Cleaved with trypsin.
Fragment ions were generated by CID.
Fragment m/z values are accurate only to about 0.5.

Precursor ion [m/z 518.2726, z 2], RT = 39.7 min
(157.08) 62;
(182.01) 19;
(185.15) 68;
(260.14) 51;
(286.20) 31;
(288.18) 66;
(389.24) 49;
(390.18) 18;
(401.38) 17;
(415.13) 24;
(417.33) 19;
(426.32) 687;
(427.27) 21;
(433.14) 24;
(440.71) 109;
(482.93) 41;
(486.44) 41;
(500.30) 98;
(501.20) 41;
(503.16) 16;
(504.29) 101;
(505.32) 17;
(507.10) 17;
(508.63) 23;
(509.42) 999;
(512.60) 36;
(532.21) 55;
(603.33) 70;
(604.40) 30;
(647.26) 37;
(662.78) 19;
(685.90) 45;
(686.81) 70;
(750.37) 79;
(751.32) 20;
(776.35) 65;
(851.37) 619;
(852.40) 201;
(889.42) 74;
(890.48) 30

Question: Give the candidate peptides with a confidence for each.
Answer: AITM[+15.9949]VDELK (0.99)

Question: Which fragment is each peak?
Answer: 260.14 y2 +LK, 389.24 y3 +E, 504.29 y4 +D, 603.33 y5 +V, 750.37 y6 +M[+15.9949], 851.37 y7 +T, 426.32 y7^2, 482.93 y8^2 +I, 185.15 b2 +AI, 286.20 b3 +T, 433.14 b4 +M[+15.9949], 532.21 b5 +V, 647.26 b6 +D, 776.35 b7 +E, 889.42 b8 +L, 415.13 b4-H2O, 157.08 a2, 509.42 parent-H2O^2, 390.18 y3 13C, 505.32 y4 13C, 604.40 y5 13C, 751.32 y6 13C, 852.40 y7 13C, 890.48 b8 13C

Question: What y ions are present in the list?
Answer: y2, y3, y4, y5, y6, y7 and y8.

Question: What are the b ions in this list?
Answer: b2, b3, b4, b5, b6, b7 and b8.

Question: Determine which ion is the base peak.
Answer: The ion observed at m/z 509.42 is parent-H2O^2. It represents the whole peptide after loss of water.